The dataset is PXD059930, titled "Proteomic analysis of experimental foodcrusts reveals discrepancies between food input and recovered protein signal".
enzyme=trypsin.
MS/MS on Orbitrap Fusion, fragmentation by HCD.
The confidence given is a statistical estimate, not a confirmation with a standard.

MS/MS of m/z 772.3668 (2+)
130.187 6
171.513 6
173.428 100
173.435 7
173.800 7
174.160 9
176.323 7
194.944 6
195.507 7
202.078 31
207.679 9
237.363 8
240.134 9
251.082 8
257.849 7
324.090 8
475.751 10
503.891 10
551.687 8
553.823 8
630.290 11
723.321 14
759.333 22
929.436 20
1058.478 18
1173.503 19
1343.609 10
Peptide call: LSGLDEGIEYEYR (confidence 99%)
Molecular formula: C68H102N16O25
Monoisotopic mass: 1542.7202 Da
Error: -0.7 ppm
Protein match: Titin isoform X1 (ttn.2, A0A1S3PNJ9)
Protein positions: 20848-20860
Protein's organism: Salmo salar
Observed mass: 1542.719 Da
Interpreted peaks: b3-H2O = 240.134, y4 = 630.290, y5 = 759.333, y7 = 929.436, y8 = 1058.478, y9 = 1173.503, y11 = 1343.609